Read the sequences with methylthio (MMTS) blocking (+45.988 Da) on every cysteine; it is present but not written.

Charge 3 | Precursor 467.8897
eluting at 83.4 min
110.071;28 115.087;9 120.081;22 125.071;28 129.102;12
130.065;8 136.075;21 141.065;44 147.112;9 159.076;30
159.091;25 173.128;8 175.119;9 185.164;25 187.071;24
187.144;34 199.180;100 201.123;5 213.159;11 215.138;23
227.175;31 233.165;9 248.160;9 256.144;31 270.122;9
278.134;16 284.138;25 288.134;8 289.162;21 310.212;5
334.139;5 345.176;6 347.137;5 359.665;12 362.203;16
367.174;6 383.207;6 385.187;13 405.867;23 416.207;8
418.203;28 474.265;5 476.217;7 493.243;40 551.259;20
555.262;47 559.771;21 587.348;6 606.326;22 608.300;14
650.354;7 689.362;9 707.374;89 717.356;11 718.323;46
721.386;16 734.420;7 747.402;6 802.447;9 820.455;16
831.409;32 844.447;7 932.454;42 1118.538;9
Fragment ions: y4 555.262; y5 718.323; y7 932.454; y6 831.409; a2 159.076; y3 418.203; H immonium 110.071; W immonium 159.091; b2 187.071; y9 3+ 405.867; Y immonium 136.075; y2 289.162; y8 2+ 559.771; y8-NH3 2+ 551.259; y4 2+ 278.134; y9 2+ 608.300; int. PWT 385.187; y5 2+ 359.665; y8 1118.538; y1 175.119; y6 2+ 416.207; int. PWT-H2O 367.174
What it could be:
  ADPWTLYHENR - 99%
Modified residues: none; Formula: C63H88N18O19; Organism: Saccharomyces cerevisiae; Precursor neutral mass: 1400.647 Da; Stretches of unproven order: A1-D2

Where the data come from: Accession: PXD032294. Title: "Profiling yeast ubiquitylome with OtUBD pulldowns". The sample was sourced from Saccharomyces cerevisiae. The sample: material: whole cell lysate, affinity pulldown eluate; medium: YPD; time: mid-exponential phase. Digestion: trypsin. Mass spectrometer used: Q Exactive.